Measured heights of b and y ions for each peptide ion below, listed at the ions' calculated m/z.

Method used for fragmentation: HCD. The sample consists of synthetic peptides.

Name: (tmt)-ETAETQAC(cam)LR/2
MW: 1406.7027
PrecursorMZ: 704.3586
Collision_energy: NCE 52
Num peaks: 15
175.119 100 y1
288.203 20 y2
359.213 62 b1
448.234 6 y3
460.260 43 b2
519.271 6 y4
531.298 47 b3
647.329 3 y5
660.340 49 b4
748.377 6 y6
761.388 12 b5
877.420 1 y7
889.446 5 b6
948.457 2 y8
1049.504 1 y9

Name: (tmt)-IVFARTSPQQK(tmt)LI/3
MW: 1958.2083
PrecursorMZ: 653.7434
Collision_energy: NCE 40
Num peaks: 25
132.102 5 y1
245.186 5 y2
343.254 100 b1
408.768 18 b5 2+
442.323 71 b2
459.292 6 b6 2+
478.311 14 y6 2+
502.808 5 b7 2+
572.350 17 y8 2+
589.391 55 b3
602.444 32 y3
615.364 12 b9 2+
660.428 29 b4
679.393 9 b10 2+
685.919 5 y10 2+
730.502 34 y4
759.454 15 y11 2+
808.988 54 y12 2+
816.529 6 b5
858.561 12 y5
955.614 38 y6
1004.609 9 b7
1042.646 14 y7
1143.693 15 y8
1357.779 6 b10

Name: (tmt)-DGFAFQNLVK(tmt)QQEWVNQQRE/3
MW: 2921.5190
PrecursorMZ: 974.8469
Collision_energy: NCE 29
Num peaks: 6
345.197 100 b1
789.956 100 b10 2+
851.447 50 y11 2+
853.985 50 b11 2+
959.469 50 y7
982.536 100 b13 2+

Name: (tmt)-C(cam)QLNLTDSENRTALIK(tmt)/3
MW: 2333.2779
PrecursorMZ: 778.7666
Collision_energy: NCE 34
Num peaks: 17
376.276 40 y1
390.201 13 b1
489.360 20 y2
518.259 13 b2
522.840 40 y7 2+
602.444 13 y3
630.877 100 y9 2+
673.481 7 y4
738.915 7 y11 2+
745.386 20 b4
774.529 13 y5
852.478 13 y13 2+
858.471 13 b5
909.020 7 y14 2+
973.049 7 y15 2+
980.012 7 b15 2+
1074.545 27 b7

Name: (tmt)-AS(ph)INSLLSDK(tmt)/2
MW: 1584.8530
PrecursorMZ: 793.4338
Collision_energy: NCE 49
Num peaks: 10
301.207 72 b1
376.276 100 y1
468.206 2 b2
491.303 13 y2
578.335 23 y3
691.419 11 y4
695.333 2 b4
804.503 3 y5
891.535 3 y6
1005.578 2 y7

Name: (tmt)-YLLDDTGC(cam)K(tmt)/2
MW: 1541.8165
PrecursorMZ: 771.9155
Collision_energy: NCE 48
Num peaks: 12
376.276 32 y1
393.234 100 b1
506.318 34 b2
536.306 7 y2
593.328 14 y3
619.402 7 b3
694.376 15 y4
734.429 14 b4
809.402 3 y5
849.456 14 b5
924.429 4 y6
950.503 3 b6

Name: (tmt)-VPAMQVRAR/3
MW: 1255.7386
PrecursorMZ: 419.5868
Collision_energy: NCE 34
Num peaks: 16
175.119 39 y1
246.156 6 y2
251.166 3 y4 2+
315.196 3 y5 2+
329.239 40 b1
380.716 3 y6 2+
416.235 6 y7 2+
464.761 100 y8 2+
497.328 57 b3
501.326 4 y4
506.302 13 b7 2+
541.821 6 b8 2+
628.369 18 b4
629.384 7 y5
756.428 4 b5
928.515 5 y8

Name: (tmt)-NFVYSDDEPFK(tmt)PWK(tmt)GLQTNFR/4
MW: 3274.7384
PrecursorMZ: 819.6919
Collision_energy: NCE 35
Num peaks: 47
175.119 29 y1
322.187 8 y2
344.213 41 b1
436.230 5 y3
491.282 70 b2
537.278 7 y4
590.350 86 b3
596.854 10 y8 2+
611.701 7 y11 3+
660.724 4 y12 3+
665.337 8 y5
689.893 3 y9 2+
693.075 89 y13 3+
736.089 75 y14 3+
738.420 85 y10 2+
753.413 38 b4
774.432 33 y15 3+
778.421 5 y6
814.442 11 b14 3+
833.449 3 b15 3+
835.442 35 y7
840.445 16 b5
841.785 4 y17 3+
871.144 3 b16 3+
896.139 10 y18 3+
900.964 33 b11 2+
913.830 6 b17 3+
917.049 14 y11 2+
929.162 3 y19 3+
947.512 5 b18 3+
955.472 43 b6
978.185 5 y20 3+
985.527 8 b19 3+
990.583 13 y12 2+
1034.550 15 b20 3+
1039.109 43 y13 2+
1070.499 100 b7
1103.630 11 y14 2+
1161.144 10 y15 2+
1192.700 10 y8
1199.542 49 b8
1218.657 3 y16 2+
1262.173 9 y17 2+
1343.705 19 y18 2+
1378.779 8 y9
1443.663 7 b10
1475.832 45 y10

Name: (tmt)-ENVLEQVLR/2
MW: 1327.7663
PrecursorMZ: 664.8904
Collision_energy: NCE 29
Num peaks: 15
175.119 100 y1
288.203 5 y2
359.213 57 b1
387.271 5 y3
473.256 19 b2
515.330 90 y4
572.324 45 b3
644.373 20 y5
685.408 54 b4
757.457 38 y6
814.451 100 b5
942.509 59 b6
970.568 63 y8
1041.578 71 b7
1154.662 61 b8

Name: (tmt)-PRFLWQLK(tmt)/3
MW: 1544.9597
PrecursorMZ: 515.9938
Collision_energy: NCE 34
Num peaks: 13
242.166 21 b2 2+
315.700 7 b3 2+
372.242 21 b4 2+
376.276 86 y1
465.282 21 b5 2+
489.360 100 y2
529.311 64 b6 2+
585.853 14 b7 2+
617.418 57 y3
743.477 14 b4
803.498 21 y4
929.556 14 b5
1057.615 14 b6

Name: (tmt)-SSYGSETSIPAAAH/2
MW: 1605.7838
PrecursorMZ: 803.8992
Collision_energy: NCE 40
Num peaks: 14
156.077 100 y1
227.114 29 y2
298.151 10 y3
317.202 10 b1
369.188 3 y4
404.234 13 b2
466.241 11 y5
567.298 12 b3
624.319 13 b4
711.351 14 b5
840.394 21 b6
941.441 15 b7
1028.473 21 b8
1141.557 5 b9